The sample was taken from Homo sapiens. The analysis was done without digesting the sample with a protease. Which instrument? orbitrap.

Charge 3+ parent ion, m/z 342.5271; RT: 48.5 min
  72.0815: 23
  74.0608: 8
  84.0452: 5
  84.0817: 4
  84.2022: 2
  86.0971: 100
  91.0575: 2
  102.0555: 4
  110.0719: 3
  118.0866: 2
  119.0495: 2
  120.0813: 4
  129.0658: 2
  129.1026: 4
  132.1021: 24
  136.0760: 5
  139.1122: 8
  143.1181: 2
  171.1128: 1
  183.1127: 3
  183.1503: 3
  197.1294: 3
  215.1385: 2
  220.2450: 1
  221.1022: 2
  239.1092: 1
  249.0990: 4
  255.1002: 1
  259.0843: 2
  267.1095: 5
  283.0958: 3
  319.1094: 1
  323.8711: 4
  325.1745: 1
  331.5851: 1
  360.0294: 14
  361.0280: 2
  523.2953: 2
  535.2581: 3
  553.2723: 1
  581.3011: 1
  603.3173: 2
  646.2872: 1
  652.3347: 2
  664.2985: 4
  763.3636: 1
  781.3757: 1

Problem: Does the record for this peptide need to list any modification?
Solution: None to report.

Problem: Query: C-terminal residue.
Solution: Leucine or isoleucine, symbol L/I.

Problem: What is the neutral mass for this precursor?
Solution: Neutral mass: 1024.559 Da; formula: (m/z − 1.00728) × 3.

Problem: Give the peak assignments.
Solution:
86.0971 → imm(L/I)
132.1021 → y1
72.0815 → imm(V)
84.0452 → imm(E-H2O)
267.1095 → b2
249.0990 → b2-H2O
84.0817 → imm(K-NH3)
102.0555 → a1
535.2581 → b5-H2O
110.0719 → imm(H)
652.3347 → b6
143.1181 → AV-CO internal
763.3636 → b7-H2O
239.1092 → a2
171.1128 → AV internal
781.3757 → b7
553.2723 → b5

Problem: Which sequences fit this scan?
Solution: EHSKAVEIL
Confidence: very strong

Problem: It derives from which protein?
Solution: PDZ domain-containing protein 11 (PDZD11, Q5EBL8), residues 106 to 114.

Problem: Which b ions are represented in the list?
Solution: b2, b5, b6 and b7.

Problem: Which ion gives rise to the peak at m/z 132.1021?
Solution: At m/z 132.1021: y1, corresponding to the last residue (L), charge 1+.